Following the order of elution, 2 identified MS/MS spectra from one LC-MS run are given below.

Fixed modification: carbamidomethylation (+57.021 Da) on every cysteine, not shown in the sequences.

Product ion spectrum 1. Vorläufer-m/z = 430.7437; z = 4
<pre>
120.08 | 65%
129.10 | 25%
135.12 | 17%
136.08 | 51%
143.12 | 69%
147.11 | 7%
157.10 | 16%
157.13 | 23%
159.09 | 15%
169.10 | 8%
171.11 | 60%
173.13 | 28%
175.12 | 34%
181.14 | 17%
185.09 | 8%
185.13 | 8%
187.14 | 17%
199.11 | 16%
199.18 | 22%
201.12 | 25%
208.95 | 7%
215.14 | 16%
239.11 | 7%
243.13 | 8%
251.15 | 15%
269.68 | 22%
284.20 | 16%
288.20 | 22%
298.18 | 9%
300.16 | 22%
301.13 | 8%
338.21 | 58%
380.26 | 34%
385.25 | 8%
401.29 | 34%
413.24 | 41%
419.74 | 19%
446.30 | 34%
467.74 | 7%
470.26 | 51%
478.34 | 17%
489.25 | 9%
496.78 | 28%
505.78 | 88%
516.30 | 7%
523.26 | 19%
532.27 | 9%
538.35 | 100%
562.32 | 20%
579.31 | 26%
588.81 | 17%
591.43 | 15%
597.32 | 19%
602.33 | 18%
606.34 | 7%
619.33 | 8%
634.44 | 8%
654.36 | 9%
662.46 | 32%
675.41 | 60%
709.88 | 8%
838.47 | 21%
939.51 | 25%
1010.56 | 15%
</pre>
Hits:
- IGIEPSLATYHHIIR (prob. 99%)
Peak identities:
136.08 → imm(Y)
143.12 → a(2)+
157.10 → internal PS-CO
157.13 → internal LA-CO
171.11 → b(2)+
173.13 → internal SL-CO
175.12 → y(1)+
185.09 → internal PS
185.13 → internal LA
201.12 → internal SL
215.14 → internal IE-CO
243.13 → internal IE
251.15 → internal HI
269.68 → y(4)++
284.20 → b(3)+
288.20 → y(2)+
298.18 → internal PSL
300.16 → internal GIE
301.13 → internal YH
338.21 → y(5)++
385.25 → a(4)+
401.29 → y(3)+
413.24 → b(4)+
419.74 → y(6)++
470.26 → y(7)++
496.78 → y(8)-H2O++
505.78 → y(8)++
538.35 → y(4)+
562.32 → y(9)++
579.31 → b(6)-H2O+
597.32 → b(6)+
654.36 → y(11)++
675.41 → y(5)+
709.88 → y(12)-H2O++
838.47 → y(6)+
939.51 → y(7)+
1010.56 → y(8)+

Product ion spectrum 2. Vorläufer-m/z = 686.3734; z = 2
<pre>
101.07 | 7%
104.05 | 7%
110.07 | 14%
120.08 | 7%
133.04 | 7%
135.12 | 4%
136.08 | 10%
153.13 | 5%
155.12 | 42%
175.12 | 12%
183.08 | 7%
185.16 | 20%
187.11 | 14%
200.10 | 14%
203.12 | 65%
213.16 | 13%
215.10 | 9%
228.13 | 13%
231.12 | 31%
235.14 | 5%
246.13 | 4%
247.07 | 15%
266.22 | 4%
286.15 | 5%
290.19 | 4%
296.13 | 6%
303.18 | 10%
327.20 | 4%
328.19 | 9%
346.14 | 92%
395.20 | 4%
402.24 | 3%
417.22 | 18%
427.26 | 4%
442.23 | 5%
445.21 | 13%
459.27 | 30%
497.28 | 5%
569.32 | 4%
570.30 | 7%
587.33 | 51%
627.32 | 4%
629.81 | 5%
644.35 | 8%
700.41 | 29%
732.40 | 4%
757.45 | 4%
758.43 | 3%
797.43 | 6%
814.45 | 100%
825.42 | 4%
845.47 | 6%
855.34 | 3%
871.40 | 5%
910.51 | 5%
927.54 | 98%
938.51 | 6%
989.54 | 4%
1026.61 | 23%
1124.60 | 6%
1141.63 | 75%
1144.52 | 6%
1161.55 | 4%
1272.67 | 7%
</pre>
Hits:
- VMDVLNIQGVQR (prob. 99%)
Peak identities:
101.07 → imm(Q)
104.05 → imm(M)
175.12 → y(1)+
185.16 → internal VL-CO
187.11 → internal DV-CO
203.12 → a(2)+
213.16 → internal VL
215.10 → internal DV
228.13 → internal LN
231.12 → b(2)+
247.07 → internal MD
286.15 → y(2)-NH3+
303.18 → y(2)+
327.20 → internal VLN
328.19 → internal DVL
346.14 → b(3)+
402.24 → y(3)+
417.22 → a(4)+
442.23 → internal DVLN
445.21 → b(4)+
459.27 → y(4)+
570.30 → y(5)-NH3+
587.33 → y(5)+
700.41 → y(6)+
797.43 → y(7)-NH3+
814.45 → y(7)+
910.51 → y(8)-NH3+
927.54 → y(8)+
1026.61 → y(9)+
1124.60 → y(10)-NH3+
1141.63 → y(10)+
1272.67 → y(11)+

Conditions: Taxonomy: Homo sapiens. Ions fragmented via HCD.